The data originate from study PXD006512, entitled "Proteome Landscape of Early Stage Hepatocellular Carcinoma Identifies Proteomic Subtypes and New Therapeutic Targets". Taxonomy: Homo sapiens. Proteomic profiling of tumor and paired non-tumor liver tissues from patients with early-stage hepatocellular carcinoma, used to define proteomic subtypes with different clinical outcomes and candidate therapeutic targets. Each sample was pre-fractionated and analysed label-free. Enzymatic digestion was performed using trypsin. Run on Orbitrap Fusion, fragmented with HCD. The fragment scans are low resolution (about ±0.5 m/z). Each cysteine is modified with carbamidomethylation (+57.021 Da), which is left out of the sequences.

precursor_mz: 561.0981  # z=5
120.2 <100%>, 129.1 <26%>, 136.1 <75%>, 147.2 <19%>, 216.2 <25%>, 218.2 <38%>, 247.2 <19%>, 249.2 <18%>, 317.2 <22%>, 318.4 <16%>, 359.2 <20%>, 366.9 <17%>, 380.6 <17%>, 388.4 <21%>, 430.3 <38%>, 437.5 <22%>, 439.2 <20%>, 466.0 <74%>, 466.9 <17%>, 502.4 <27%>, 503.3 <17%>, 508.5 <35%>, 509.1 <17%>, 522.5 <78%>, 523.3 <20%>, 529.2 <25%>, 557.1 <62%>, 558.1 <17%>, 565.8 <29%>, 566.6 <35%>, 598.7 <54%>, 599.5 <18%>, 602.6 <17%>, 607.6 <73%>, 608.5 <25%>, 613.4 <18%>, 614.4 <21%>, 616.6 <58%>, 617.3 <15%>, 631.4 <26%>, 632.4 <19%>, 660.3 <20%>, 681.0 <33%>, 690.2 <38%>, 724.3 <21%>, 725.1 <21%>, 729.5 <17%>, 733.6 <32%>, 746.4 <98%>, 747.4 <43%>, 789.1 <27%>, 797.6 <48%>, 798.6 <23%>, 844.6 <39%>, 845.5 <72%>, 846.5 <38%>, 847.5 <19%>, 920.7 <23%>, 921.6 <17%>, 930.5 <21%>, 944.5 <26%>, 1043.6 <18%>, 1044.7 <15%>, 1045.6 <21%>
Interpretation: KPIHHFLGISTFSQYTVVDENAVAK
Conf.: almost certain
PTMs: none
Precursor error: -0.2 ppm
Backbone bonds with an ion: 18 of 24
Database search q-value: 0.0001
Measured neutral mass: 2800.454 Da
Order not shown by the fragments: K1-H5, F6-L7, S10-T11
Labelled peaks:
  147.2 y1 +K
  218.2 y2 +A
  317.2 y3 +V
  388.4 y4 +A
  502.4 y5 +N
  631.4 y6 +E
  746.4 y7 +D
  845.5 y8 +V
  944.5 y9 +V
  1045.6 y10 +T
  613.4 b5
  437.5 b7(2+) +FL
  930.5 b8 +G
  466.0 b8(2+)
  1043.6 b9 +I
  522.5 b9(2+)
  616.6 b11(2+) +ST
  690.2 b12(2+) +F
  733.6 b13(2+) +S
  797.6 b14(2+) +Q
  614.4 y6-NH3
  681.0 b12-H2O(2+)
  920.7 b16-H2O(2+)
  120.2 immonium F
  136.1 immonium Y
  747.4 y7 13C
  846.5 y8 13C